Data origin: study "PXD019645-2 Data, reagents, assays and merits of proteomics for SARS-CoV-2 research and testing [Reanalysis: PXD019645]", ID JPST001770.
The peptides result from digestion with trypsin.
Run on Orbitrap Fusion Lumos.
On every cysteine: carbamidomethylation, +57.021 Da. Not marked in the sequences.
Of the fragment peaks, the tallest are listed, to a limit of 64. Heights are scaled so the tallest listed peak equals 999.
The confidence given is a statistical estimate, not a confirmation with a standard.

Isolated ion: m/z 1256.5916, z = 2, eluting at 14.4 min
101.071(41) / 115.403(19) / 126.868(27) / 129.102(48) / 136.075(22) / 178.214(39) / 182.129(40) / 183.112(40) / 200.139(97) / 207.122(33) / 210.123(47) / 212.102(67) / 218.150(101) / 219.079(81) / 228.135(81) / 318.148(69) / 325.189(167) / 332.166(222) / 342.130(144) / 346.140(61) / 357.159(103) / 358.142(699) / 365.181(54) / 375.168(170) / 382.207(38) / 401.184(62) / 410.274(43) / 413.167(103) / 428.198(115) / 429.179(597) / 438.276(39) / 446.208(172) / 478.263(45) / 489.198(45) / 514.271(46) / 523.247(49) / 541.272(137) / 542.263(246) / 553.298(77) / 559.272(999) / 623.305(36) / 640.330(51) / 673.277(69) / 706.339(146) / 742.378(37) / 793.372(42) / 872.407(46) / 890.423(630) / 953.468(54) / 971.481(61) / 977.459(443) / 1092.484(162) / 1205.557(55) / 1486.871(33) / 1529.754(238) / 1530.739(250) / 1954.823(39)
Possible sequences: {"QVM(ox)ALCTYPNLLDSPSFPEDAK": "99%"}
PTMs: oxidation on M3
Elemental formula: C110H170N26O37S2
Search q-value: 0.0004
Measured neutral mass: 2511.169 Da
Order not shown by the fragments: Q1-V2, L5-Y8, P9-L11, P18-D20, A21-K22
Assignments: a1 101.071 | y1-H2O 129.102 | imm(Y) 136.075 | a2 200.139 | b2-H2O 210.123 | internal PN 212.102 | y2 218.150 | internal M(ox)A 219.079 | b2 228.135 | internal VM(ox)A 318.148 | internal PNL 325.189 | internal M(ox)AL 332.166 | internal PED 342.130 | b3-H2O 357.159 | b3-NH3 358.142 | b3 375.168 | b4-CH4SO 382.207 | internal PEDA 413.167 | b4-H2O 428.198 | b4-NH3 429.179 | b4 446.208 | internal FPED 489.198 | b5-H2O 541.272 | b5-NH3 542.263 | internal PNLLD 553.298 | y5 559.272 | internal PNLLDS 640.330 | y6 706.339 | y7 793.372 | y8-H2O 872.407 | y8 890.423 | y9 977.459 | y10 1092.484 | y11 1205.557 | y14 1529.754